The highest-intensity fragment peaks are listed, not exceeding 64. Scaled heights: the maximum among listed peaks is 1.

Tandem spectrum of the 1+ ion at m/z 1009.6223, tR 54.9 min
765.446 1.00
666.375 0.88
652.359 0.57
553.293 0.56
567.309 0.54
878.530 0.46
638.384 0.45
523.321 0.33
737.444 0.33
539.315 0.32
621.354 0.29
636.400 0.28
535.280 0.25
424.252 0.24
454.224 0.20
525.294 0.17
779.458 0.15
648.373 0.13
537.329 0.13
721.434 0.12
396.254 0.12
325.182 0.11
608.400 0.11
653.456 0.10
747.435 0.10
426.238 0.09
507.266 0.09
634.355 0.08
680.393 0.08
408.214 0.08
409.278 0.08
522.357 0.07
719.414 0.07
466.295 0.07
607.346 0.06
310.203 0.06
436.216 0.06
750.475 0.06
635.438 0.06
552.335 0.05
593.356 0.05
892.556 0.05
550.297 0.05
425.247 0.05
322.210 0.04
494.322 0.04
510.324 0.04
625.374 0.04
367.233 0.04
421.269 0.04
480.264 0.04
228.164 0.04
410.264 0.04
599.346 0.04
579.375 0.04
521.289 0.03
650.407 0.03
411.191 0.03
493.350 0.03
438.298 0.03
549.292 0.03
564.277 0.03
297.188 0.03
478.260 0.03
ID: IEGGPLVVLL
Conf.: 99%
PTMs: none
Precursor error: -6.8 ppm
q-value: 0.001
Taxon: Homo sapiens
Explained peaks:
325.182  internal GGPL
367.233  internal GPLV
409.278  internal PLVV
426.238  a5
436.216  b5-18
454.224  b5
522.357  internal PLVVL
539.315  a6
567.309  b6
638.384  a7
648.373  b7-18
653.456  y6
666.375  b7
737.444  a8
747.435  b8-18
765.446  b8
878.530  b9

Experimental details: Organism of origin: Homo sapiens. Conditions of this sample: material: pleural effusion cells; clinical group: epithelioid malignant pleural mesothelioma; extract: HLA class I peptides (W6/32 immunoprecipitation). Which protease was used? None; the peptides were measured undigested. Instrument for these spectra: Bruker Daltonics timsTOF series.